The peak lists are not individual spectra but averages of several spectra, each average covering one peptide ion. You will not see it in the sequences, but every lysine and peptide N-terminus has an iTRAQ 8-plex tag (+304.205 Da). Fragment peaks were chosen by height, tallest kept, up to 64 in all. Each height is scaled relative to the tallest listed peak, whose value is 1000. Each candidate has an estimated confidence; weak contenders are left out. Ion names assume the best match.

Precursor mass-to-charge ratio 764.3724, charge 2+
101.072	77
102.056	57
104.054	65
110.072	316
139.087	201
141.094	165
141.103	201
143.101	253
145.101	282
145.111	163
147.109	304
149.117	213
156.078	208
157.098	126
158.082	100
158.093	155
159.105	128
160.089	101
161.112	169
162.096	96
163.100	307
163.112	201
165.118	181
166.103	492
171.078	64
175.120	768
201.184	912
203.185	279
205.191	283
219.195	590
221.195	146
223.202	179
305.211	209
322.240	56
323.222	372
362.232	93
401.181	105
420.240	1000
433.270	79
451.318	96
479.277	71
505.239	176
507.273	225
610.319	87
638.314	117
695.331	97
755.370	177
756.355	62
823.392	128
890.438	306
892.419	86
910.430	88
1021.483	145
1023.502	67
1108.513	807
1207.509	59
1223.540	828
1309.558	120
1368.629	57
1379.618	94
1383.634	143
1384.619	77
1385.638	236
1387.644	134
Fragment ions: y1 = 175.12 | y5 = 505.24 | y9 = 890.44 | y10 = 1021.48 | y11 = 1108.51 | b1 = 420.24 | b2 = 507.27 | b3 = 638.31 | b4 = 695.33 | b5 = 823.39 | b6 = 910.43 | b7 = 1023.50 | y1-17 = 158.09 | y4-17 = 401.18 | b6-18 = 892.42 | a2 = 479.28 | a3 = 610.32 | p-18^2+ = 755.37 | imm Q = 101.07 | imm E = 102.06 | imm M = 104.05 | whole tag = 305.21
Call: DSMGQSLSGGER
Confidence in the match: very strong, 99%
Not ruled out: n/a
PTMs: only the fixed ones
Chemical formula: C53[13C]7H102N19[15N]O24S
Backbone bonds with an ion: 8 of 11
Source protein: Lipopolysaccharide export system ATP-binding protein LptB (lptB, P0A9V1)
Species: Escherichia coli

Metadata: The material is from Escherichia coli. These are HCD spectra.